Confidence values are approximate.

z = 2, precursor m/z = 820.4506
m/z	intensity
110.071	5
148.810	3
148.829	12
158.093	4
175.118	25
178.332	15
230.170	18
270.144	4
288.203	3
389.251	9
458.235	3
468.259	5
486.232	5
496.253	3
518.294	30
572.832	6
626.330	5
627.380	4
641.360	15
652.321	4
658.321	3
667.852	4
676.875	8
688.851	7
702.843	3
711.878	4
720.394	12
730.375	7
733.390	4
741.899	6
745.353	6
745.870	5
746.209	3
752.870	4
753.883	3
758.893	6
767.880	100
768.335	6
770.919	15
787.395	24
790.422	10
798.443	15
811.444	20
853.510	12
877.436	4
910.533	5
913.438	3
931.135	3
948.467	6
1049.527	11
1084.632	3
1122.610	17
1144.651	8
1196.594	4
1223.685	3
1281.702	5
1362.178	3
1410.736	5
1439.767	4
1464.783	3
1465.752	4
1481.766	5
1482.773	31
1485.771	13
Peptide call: VTSAHK(+229.16)GPDETLR (almost certain, 99%)
Chemical formula: C67[13C]4H119N20[15N]O23
Mass error: -1.6 ppm
Source protein: Bifunctional phosphoribosylaminoimidazole carboxylase/phosphoribosylaminoimidazole succinocarboxamide synthetase (PAICS, P22234)
Protein's organism: Homo sapiens
Order not shown by the fragments: P8-D9
Marked peaks: y1 at 175.118, y2 at 288.203, y3 at 389.251, y4 at 518.294, y6 at 730.375, y7 at 787.395, y8 at 1144.651, y8^2 at 572.832, y9 at 1281.702, y9^2 at 641.360, y10^2 at 676.875, y11 at 1439.767, y11^2 at 720.394, y12^2 at 770.919, b5 at 496.253, b6 at 853.510, b7 at 910.533, b9 at 1122.610, b10^2 at 626.330, b12^2 at 733.390, y1-NH3 at 158.093, y11-NH3^2 at 711.878, b3-H2O at 270.144, b11-H2O^2 at 667.852, a5 at 468.259, p-H2O^2 at 811.444, imm. H at 110.071, intact tag at 230.170

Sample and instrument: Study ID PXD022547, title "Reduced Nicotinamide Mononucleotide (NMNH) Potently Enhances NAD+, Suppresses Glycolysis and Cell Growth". Source organism: Homo sapiens. Recorded for this sample: material: cultured cells. Protease: trypsin. The measurements used Orbitrap Fusion Lumos as the mass spectrometer and HCD for fragmentation.